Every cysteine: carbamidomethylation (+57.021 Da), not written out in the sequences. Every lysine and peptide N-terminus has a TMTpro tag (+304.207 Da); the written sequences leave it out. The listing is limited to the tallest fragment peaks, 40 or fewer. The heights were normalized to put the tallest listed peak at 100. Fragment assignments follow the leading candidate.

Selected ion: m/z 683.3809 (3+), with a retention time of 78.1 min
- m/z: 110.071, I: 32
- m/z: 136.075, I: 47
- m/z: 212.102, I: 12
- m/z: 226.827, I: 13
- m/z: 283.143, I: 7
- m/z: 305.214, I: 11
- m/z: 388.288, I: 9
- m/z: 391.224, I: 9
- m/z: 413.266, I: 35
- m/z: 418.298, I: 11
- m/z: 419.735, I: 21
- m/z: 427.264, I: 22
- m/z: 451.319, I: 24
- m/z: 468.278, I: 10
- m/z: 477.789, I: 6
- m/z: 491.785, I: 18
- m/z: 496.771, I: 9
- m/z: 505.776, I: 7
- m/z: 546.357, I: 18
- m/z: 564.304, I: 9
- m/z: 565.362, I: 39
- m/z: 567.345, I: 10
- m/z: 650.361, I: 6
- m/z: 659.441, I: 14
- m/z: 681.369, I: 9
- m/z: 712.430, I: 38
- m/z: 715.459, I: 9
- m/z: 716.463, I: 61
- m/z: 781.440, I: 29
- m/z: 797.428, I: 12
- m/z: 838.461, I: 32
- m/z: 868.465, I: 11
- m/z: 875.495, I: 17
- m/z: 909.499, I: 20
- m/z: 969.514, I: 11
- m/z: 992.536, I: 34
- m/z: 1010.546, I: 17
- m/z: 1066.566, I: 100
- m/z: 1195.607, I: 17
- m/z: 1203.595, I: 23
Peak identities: 110.071 imm. H | 305.214 intact tag | 418.298 b1 | 427.264 b5++ | 491.785 b6++ | 546.357 b2 | 650.361 y5 | 659.441 b3 | 716.463 b4 | 797.428 y6 | 868.465 y7 | 969.514 y8 | 1066.566 y9 | 1195.607 y10
Sequence: LQLGHEPTAFQSFIR
Probability correct: 0.99
Runners-up: nothing close
Mods: only the fixed ones
Chemical formula: C88[13C]7H147N23[15N]2O25
Precursor mass error: +1.6 ppm
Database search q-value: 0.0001
From protein: Glycerol-3-phosphate transporter (glpT, Q6ML66)
Location: 197-211
Species: Bdellovibrio bacteriovorus
Precursor neutral mass: 2047.121 Da
Likely also present: YVDVGATYYFNK [z=3] - 451.319 y1 | 565.362 y2 | 567.345 b2 | 712.430 y3 | 781.440 b4 | 838.461 b5 | 875.495 y4 | 909.499 b6 | 1010.546 b7

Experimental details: The analysed material came from Bdellovibrio bacteriovorus HD100. Experimental condition: strain: HD100 and K-12 MG1655; material: cell pellet; genotype: wild type; medium: Ca/HEPES buffer. The peptides come from proteins digested with trypsin. Recorded on Orbitrap Fusion Lumos.